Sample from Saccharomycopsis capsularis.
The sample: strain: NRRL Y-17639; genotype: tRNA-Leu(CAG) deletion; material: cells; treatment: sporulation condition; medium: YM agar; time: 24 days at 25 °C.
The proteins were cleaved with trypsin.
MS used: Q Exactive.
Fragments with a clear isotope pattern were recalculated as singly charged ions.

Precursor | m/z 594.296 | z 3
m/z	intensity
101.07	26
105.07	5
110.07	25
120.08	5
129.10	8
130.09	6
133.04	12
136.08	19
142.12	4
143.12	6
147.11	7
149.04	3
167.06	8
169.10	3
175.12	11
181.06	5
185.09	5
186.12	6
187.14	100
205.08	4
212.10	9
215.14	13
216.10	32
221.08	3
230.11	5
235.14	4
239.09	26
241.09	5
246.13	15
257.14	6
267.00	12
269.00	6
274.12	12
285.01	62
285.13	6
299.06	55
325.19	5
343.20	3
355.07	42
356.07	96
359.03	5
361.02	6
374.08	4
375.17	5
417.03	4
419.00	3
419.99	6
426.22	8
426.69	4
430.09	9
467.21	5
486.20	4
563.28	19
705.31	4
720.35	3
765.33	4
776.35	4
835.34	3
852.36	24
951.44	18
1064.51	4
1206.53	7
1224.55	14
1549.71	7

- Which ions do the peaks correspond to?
  * 175.12 = y1+ +R
* 426.22 = y3+ +HN
* 563.28 = y4+ +H
* 765.33 = y6+ +SD
* 852.36 = y7+ +S
* 426.69 = y7++
* 951.44 = y8+ +V
* 1064.51 = y9+ +I
* 1224.55 = y10+ +C[Carbamidomethyl]
* 215.14 = b2+ +TL
* 343.20 = b3+ +Q
* 835.34 = y7-NH3+
* 467.21 = y8-H2O++
* 1206.53 = y10-H2O+
* 1549.71 = y13-NH3+
* 325.19 = b3-H2O+
* 187.14 = a2+
* 375.17 = int TIC[Carbamidomethyl]
* 101.07 = imm Q
* 110.07 = imm H
* 133.04 = imm C(cam)

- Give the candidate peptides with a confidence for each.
  TLQTIC[Carbamidomethyl]IVSSDHHNR
Assignment confidence: high